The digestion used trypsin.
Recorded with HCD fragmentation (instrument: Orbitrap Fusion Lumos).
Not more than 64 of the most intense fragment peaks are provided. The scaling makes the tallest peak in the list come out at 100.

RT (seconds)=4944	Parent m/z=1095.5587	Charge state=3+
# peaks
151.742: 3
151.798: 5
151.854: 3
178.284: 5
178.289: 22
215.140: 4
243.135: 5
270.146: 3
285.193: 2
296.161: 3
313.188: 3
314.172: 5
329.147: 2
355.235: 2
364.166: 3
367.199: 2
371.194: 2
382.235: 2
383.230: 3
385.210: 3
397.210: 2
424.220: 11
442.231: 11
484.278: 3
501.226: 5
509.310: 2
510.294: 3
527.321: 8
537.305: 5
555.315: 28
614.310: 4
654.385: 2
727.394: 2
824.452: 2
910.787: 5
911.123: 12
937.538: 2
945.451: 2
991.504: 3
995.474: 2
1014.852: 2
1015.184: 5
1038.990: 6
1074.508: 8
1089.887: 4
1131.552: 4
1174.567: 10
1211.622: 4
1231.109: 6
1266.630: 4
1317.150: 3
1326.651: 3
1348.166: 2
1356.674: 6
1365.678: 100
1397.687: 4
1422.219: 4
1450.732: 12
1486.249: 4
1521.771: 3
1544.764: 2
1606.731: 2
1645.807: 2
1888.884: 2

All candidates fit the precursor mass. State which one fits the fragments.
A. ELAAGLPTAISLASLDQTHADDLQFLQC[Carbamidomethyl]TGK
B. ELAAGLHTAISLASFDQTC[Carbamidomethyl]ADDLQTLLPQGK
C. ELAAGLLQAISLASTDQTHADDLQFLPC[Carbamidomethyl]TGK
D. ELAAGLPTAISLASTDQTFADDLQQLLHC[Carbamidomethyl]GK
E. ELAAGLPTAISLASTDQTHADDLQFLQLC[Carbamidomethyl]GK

Candidate D.

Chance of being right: 99%
Explained peaks: 1365.678 y(25)^2 | 555.315 b(6) | 1450.732 y(27)^2 | 424.220 b(5)-18 | 442.231 b(5) | 1174.567 y(21)^2 | 527.321 a(6) | 1074.508 y(19)^2 | 1231.109 y(22)^2 | 1356.674 y(25)-18^2 | 1038.990 y(18)^2 | 537.305 b(6)-18 | 243.135 b(2) | 1015.184 y(29)^3 iso1 | 314.172 b(3) | 501.226 y(4) | 1422.219 y(26)^2 | 1486.249 y(28)^2 | 614.310 y(5) | 1397.687 y(12) | 1266.630 y(23)^2 | 215.140 a(2) | 1211.622 y(10) | 1089.887 p-17^3 | 385.210 b(4) | 1521.771 y(29)^2 | 296.161 b(3)-18 | 1326.651 y(11) | 364.166 y(3) | 313.188 internal LAAG | 1317.150 y(24)^2 | 270.146 internal PTA | 383.230 internal LPTA | 1645.807 y(14) | 355.235 internal QLL | 1014.852 y(29)^3 | 937.538 b(10) | 1544.764 y(13) | 824.452 b(9) | 367.199 b(4)-18 | 1888.884 y(16) | 727.394 y(6) | 995.474 y(17)^2